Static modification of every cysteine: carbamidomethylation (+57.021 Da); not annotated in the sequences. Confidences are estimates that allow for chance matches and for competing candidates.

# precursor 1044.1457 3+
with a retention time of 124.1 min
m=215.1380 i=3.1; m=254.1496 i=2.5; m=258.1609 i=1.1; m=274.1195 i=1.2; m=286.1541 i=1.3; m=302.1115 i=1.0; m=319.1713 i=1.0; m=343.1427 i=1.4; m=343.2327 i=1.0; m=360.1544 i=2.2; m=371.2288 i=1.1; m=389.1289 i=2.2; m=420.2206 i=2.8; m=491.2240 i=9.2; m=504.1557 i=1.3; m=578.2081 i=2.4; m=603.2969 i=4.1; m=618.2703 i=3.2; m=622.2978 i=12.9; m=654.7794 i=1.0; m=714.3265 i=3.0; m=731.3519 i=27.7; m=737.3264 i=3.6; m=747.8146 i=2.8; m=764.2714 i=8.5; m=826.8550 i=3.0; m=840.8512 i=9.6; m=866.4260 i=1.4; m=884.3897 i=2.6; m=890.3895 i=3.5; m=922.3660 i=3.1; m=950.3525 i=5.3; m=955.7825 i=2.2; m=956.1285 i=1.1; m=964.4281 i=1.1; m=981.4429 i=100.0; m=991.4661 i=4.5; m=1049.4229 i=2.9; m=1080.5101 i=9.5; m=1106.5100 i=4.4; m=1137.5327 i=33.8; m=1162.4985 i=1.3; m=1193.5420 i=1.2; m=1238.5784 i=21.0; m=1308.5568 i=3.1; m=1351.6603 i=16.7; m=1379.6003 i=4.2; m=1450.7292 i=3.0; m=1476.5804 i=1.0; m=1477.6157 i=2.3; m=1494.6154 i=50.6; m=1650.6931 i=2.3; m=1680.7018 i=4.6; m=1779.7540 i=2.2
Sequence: LPMNFQPYDSDADWVITGVPFDMATSGR [90%]; PLMNFQPYDSDADWVITGVPFDMATSGR [5%]
Modified residues: none | Elemental formula: C140H204N34O44S2 | Matched intensity: 85% | Cleavages seen: 17 of 27 | Taxon: Escherichia coli | Precursor neutral mass: 3129.415 Da
Fragment assignments, assuming the first:
215.1380,internal-IT
254.1496,internal-GVP
258.1609,internal-WV-CO
274.1195,internal-DW-CO
286.1541,internal-WV
302.1115,internal-DW
319.1713,y3+
343.1427,internal-PMN
360.1544,y7-H2O++
371.2288,internal-VITG
389.1289,internal-DSDA
420.2206,y4+
491.2240,y9++
578.2081,internal-PYDSD
603.2969,b5+
618.2703,internal-PMNFQ
622.2978,y6+
714.3265,b6-NH3+
731.3519,b6+
737.3264,y7+
884.3897,y8+
964.4281,y9-NH3+
981.4429,y9+
991.4661,b8+
1080.5101,y10+
1137.5327,y11+
1238.5784,y12+
1308.5568,b11+
1351.6603,y13+
1379.6003,b12+
1450.7292,y14+
1494.6154,b13+
1680.7018,b14+
1779.7540,b15+

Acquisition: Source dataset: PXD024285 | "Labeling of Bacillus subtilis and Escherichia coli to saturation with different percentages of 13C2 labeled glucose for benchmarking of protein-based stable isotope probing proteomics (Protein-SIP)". Species listed for the study: Escherichia coli and Bacillus subtilis subsp. subtilis 6051-HGW. Sample details: strain: K12; material: cells; medium: M9 minimal medium with glucose; treatment: glucose-2-13C labeling; dose: 0% 13C2 glucose (natural abundance). Proteolysis was carried out with trypsin. The instrument was Q Exactive Plus, and the fragmentation method was HCD.